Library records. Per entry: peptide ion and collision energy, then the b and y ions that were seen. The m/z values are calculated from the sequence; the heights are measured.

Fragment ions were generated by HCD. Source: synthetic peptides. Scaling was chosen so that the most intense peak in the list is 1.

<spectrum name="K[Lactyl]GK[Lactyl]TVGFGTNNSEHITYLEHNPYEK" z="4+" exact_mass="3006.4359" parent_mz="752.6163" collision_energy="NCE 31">
<m_z>147.113 187.108 220.113 258.145 276.155 288.160 329.692 358.203 394.190 439.219 458.261 458.712 515.254 515.256 536.271 559.309 587.281 596.785 624.815 625.295 650.314 658.377 663.310 696.992 698.016 703.851 715.398 715.999 732.852 741.031 765.022 772.381 784.029 786.717 787.373 801.381 817.052 824.731 836.902 857.923 862.467 880.418 908.447 911.437 916.416 919.488 937.439 954.451 994.461 1020.536 1029.500 1044.985 1073.495 1134.579 1147.030 1175.540 1192.563 1225.075 1236.593 1248.622 1275.598 1293.611 1335.654 1406.695 1543.754 1672.797 1759.829</m_z>
<rel_int>0.40 0.01 0.01 0.60 0.16 0.01 0.05 0.08 0.22 0.13 1.00 0.06 0.17 0.17 0.39 0.29 0.05 0.04 0.04 0.08 0.27 0.14 0.11 0.18 0.03 0.05 0.32 0.16 0.01 0.03 0.07 0.15 0.11 0.04 0.25 0.04 0.02 0.05 0.13 0.01 0.06 0.21 0.18 0.01 0.25 0.11 0.21 0.02 0.23 0.02 0.24 0.06 0.46 0.10 0.03 0.22 0.03 0.05 0.04 0.01 0.06 0.16 0.01 0.10 0.04 0.01 0.01</rel_int>
<ion>"y1" "b4^3" "y3^2" "b2" "y2" "b7^3" "b5^2" "b6^2" "y6^2" "y3" "b3" "y7^2" "y8^2" "y12^3" "y4" "b4" "y14^3" "y9^2" "b11^2" "y15^3" "y5" "b5" "y16^3" "y17^3" "b18^3" "y11^2" "b6" "y18^3" "b13^2" "b19^3" "y19^3" "y12^2" "y20^3" "b20^3" "y6" "b14^2" "y21^3" "b21^3" "y13^2" "b15^2" "b7" "y14^2" "b16^2" "b23^3" "y7" "b8" "y15^2" "b24^3" "y16^2" "b9" "y8" "y17^2" "y18^2" "b10" "y19^2" "y20^2" "y9" "y21^2" "b21^2" "b11" "y22^2" "y10" "b12" "y11" "y12" "y13" "y14"</ion>
</spectrum>

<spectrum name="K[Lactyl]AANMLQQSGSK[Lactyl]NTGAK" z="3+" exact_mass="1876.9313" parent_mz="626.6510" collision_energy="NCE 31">
<m_z>147.113 218.150 272.160 275.171 294.644 343.198 351.186 376.219 389.209 415.215 417.719 457.241 461.235 479.245 490.262 551.271 588.281 589.294 690.378 701.365 768.378 777.410 802.391 829.424 834.432 839.415 921.464 957.482 1049.522 1177.581</m_z>
<rel_int>0.19 0.05 0.15 0.16 0.01 0.13 0.15 0.17 0.11 0.04 0.04 0.35 0.05 0.05 0.17 0.01 1.00 0.31 0.09 0.26 0.03 0.11 0.09 0.08 0.46 0.01 0.58 0.03 0.16 0.05</rel_int>
<ion>"y1" "y2" "b2" "y3" "b5^2" "b3" "b6^2" "y4" "y7^2" "b7^2" "y8^2" "b4" "y9^2" "b8^2" "y5" "b10^2" "b5" "y11^2" "y6" "b6" "y14^2" "y7" "b14^2" "b7" "y8" "y16^2" "y9" "b8" "y10" "y11"</ion>
</spectrum>

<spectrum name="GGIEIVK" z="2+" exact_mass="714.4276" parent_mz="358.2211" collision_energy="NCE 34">
<m_z>115.050 147.113 228.134 246.181 357.177 359.265 488.308 601.392</m_z>
<rel_int>0.16 1.00 0.15 0.95 0.07 0.26 0.76 0.10</rel_int>
<ion>"b2" "y1" "b3" "y2" "b4" "y3" "y4" "y5"</ion>
</spectrum>

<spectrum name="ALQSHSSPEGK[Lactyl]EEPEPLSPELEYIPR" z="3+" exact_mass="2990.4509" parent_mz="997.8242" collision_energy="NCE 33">
<m_z>175.119 272.172 548.319 624.310 657.359 711.342 790.446 937.437 1016.541 1103.573 1313.710 1452.660 1539.805</m_z>
<rel_int>0.44 0.38 0.25 0.25 0.27 0.33 0.15 0.24 1.00 0.68 0.74 0.43 0.36</rel_int>
<ion>"y1" "y2" "y4" "b6" "y11^2" "b7" "y6" "b9" "y8" "y9" "y11" "b13" "y13"</ion>
</spectrum>

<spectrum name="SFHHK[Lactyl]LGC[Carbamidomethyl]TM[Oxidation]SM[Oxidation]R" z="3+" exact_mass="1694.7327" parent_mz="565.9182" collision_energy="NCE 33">
<m_z>175.119 355.174 372.167 409.186 411.716 440.227 509.226 556.222 657.269 709.342 879.447</m_z>
<rel_int>0.27 0.84 0.54 0.63 0.81 1.00 0.35 0.35 0.55 0.89 0.44</rel_int>
<ion>"y1" "b5^2" "b3" "y3" "b6^2" "b7^2" "b4" "y4" "y5" "b5" "b7"</ion>
</spectrum>

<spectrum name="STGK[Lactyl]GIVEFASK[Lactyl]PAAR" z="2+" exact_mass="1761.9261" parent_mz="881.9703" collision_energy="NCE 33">
<m_z>175.119 189.087 246.108 246.156 317.193 414.246 446.225 503.246 614.362 616.330 659.362 701.394 715.398 772.431 844.441 919.500 1048.542 1062.547 1147.611 1260.695 1317.716 1517.832 1574.854</m_z>
<rel_int>0.11 0.08 0.01 0.03 0.02 0.54 0.09 0.10 0.12 0.06 0.02 0.28 0.02 0.31 0.02 0.49 0.76 0.01 1.00 0.19 0.65 0.01 0.03</rel_int>
<ion>"y1" "b2" "b3" "y2" "y3" "y4" "b4" "b5" "y5" "b6" "y12^2" "y6" "b7" "y7" "b8" "y8" "y9" "b10" "y10" "y11" "y12" "y13" "y14"</ion>
</spectrum>

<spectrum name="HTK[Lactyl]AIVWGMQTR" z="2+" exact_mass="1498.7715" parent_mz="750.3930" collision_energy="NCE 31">
<m_z>175.119 239.114 389.687 404.225 439.221 439.230 483.264 495.763 510.267 535.266 548.784 592.287 612.813 623.351 631.340 663.337 681.864 722.420 778.366 877.435 908.499 965.520 990.519 1061.556 1096.561 1261.672 1362.720</m_z>
<rel_int>0.60 1.00 0.01 0.11 0.18 0.18 0.04 0.03 0.41 0.04 0.02 0.32 0.02 0.31 0.04 0.02 0.02 0.17 0.59 0.71 0.02 0.02 0.45 0.69 0.03 0.91 0.40</rel_int>
<ion>"y1" "b2" "y6^2" "y3" "y7^2" "b3" "b8^2" "y8^2" "b4" "y4" "b9^2" "y5" "b10^2" "b5" "y10^2" "b11^2" "y11^2" "b6" "y6" "y7" "b7" "b8" "y8" "y9" "b9" "y10" "y11"</ion>
</spectrum>

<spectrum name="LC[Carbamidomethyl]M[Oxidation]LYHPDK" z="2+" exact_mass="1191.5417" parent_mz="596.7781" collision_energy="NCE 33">
<m_z>147.113 262.140 359.193 496.251 659.315 772.399 919.434</m_z>
<rel_int>0.73 0.17 1.00 0.23 0.14 0.36 0.22</rel_int>
<ion>"y1" "y2" "y3" "y4" "y5" "y6" "y7"</ion>
</spectrum>

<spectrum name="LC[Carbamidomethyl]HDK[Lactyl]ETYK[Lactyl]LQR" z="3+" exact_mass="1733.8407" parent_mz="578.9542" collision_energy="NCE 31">
<m_z>175.119 208.634 274.122 303.178 308.692 390.224 416.262 616.378 779.441 780.872 880.489</m_z>
<rel_int>0.83 0.03 0.01 0.44 0.03 0.35 1.00 0.82 0.51 0.04 0.20</rel_int>
<ion>"y1" "y3^2" "b2" "y2" "y4^2" "y5^2" "y3" "y4" "y5" "b11^2" "y6"</ion>
</spectrum>